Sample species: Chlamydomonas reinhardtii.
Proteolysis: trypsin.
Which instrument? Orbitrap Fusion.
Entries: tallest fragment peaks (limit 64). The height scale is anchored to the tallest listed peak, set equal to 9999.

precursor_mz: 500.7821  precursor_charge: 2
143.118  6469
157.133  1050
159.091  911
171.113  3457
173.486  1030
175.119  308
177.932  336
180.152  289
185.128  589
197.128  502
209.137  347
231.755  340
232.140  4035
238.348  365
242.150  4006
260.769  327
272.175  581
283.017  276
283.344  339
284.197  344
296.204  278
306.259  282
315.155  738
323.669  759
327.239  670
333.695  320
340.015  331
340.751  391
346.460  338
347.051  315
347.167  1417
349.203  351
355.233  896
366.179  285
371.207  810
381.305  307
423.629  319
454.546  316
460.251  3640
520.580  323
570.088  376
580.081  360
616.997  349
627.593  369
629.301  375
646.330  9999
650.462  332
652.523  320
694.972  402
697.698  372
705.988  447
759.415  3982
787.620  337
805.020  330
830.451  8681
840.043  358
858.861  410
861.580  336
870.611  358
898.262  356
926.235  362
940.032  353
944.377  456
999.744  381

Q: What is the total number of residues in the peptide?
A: Peptide length = 9 residues.

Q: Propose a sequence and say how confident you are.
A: {"AVALWIDGR": "99%"}

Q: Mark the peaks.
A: 143.118 is a2 | 157.133 is internal AL-28 | 159.091 is immonium W | 171.113 is b2 | 175.119 is y1 | 185.128 is internal AL | 232.140 is y2 | 242.150 is b3 | 284.197 is internal VAL | 315.155 is y5-17(2+) | 323.669 is y5(2+) | 327.239 is a4 | 347.167 is y3 | 355.233 is b4 | 371.207 is y6-18(2+) | 460.251 is y4 | 629.301 is y5-17 | 646.330 is y5 | 759.415 is y6 | 830.451 is y7

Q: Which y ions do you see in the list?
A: y1, y2, y3, y4, y5, y6 and y7.